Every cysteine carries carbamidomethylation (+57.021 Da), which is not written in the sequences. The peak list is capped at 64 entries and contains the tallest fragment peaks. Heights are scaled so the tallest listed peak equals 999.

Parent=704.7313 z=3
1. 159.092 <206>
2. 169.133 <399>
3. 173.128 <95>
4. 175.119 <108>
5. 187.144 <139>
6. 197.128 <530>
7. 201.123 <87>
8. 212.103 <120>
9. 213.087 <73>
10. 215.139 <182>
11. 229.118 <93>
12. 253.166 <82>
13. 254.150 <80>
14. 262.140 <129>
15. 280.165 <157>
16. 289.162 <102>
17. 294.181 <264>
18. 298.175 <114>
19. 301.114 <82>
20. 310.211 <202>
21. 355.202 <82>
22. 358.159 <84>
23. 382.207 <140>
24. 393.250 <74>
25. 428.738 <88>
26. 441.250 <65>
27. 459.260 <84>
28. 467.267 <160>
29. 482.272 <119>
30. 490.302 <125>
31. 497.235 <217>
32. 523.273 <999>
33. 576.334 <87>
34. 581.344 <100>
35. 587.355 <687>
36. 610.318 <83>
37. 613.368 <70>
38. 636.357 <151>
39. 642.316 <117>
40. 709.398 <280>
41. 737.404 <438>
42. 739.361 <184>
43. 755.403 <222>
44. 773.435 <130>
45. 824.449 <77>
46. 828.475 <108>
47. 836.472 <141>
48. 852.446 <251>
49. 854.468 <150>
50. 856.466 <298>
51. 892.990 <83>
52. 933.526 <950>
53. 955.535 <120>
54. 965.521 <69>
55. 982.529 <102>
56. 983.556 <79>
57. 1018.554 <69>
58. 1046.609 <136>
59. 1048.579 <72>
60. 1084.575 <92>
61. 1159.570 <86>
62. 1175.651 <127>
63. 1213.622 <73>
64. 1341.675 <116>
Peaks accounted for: 523.273 -> y5, 933.526 -> y9, 197.128 -> b2-H2O, 737.404 -> y7, 497.235 -> int. PVGQD, 310.211 -> b3-H2O, 215.139 -> b2, 467.267 -> y9++, 280.165 -> int. PVT-H2O, 636.357 -> y6, 836.472 -> y8, 382.207 -> int. PVGQ, 187.144 -> a2, 1046.609 -> y10, 262.140 -> y5++, 1175.651 -> y11, 298.175 -> int. PVT, 175.119 -> y1, 289.162 -> y3, 173.128 -> int. VT-CO, 229.118 -> int. DL, 201.123 -> int. VT, 358.159 -> int. DLE, 892.990 -> y17++, 610.318 -> int. PVGQDL, 301.114 -> int. GQD, 254.150 -> int. PVG, 824.449 -> b8
Proposed peptide: LTLPVGQDLELPVTLPHGGR
ID confidence: 99%
Close rivals: none
Modified residues: none | Molecular formula: C95H158N26O28 | Calculated monoisotopic mass: 2111.1739 Da | Matched intensity: 52% | Bonds covered: 12 of 19 | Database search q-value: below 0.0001 | Neutral mass: 2111.172 Da
Probable second peptide in the scan: LRPDVQFVEEQWPPVFK/3 at m/z 705.38, with 294.181 -> y2, 393.250 -> y3, 482.272 -> b4, 490.302 -> y4, 581.344 -> b5, 587.355 -> y5, 709.398 -> b6, 773.435 -> y6, 856.466 -> b7, 955.535 -> b8, 1084.575 -> b9, 1159.570 -> y9, 1213.622 -> b10, 1341.675 -> b11

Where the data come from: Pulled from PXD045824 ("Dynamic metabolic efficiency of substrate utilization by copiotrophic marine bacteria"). Organisms in this study: Alteromonas macleodii and Ruegeria pomeroyi DSS-3. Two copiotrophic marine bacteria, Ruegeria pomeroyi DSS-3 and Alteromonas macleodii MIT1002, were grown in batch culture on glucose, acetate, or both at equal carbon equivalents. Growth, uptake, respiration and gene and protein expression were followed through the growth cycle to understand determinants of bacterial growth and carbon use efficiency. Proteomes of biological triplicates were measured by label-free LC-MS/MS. Proteolytic enzyme: trypsin. The data come from Orbitrap Fusion.